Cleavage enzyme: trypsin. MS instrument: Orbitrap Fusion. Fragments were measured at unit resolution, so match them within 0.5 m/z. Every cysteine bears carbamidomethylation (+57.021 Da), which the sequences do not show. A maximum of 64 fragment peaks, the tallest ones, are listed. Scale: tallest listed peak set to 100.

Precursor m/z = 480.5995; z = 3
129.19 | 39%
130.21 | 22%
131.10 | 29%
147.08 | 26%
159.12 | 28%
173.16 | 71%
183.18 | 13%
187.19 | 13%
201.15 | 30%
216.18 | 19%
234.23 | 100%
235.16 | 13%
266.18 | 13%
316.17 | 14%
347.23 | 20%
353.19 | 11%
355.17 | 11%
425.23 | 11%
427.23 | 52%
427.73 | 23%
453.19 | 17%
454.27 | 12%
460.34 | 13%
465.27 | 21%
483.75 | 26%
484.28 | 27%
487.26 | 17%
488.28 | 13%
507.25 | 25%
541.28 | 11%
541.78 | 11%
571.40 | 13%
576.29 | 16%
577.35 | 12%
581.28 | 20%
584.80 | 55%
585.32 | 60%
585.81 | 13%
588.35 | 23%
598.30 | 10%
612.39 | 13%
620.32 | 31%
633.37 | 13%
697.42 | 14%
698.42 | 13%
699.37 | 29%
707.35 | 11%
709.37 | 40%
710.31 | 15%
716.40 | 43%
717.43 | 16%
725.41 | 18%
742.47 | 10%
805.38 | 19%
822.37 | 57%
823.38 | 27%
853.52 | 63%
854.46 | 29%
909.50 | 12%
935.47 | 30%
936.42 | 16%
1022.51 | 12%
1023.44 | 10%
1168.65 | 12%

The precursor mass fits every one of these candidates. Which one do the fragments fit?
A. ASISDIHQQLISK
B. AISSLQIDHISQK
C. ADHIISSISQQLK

It is A, ASISDIHQQLISK. Counting the matched b and y ions gives 13 for A, 7 for B and 4 for C.

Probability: 99%
Fragment matches:
147.08: y1
234.23: y2
347.23: y3
460.34: y4
588.35: y5
716.40: y6
853.52: y7
427.73: y7^2+
484.28: y8^2+
541.78: y9^2+
1168.65: y10
584.80: y10^2+
159.12: b2
129.19: y1-H2O
216.18: y2-H2O
699.37: y6-NH3
131.10: a2
717.43: y6 13C
854.46: y7 13C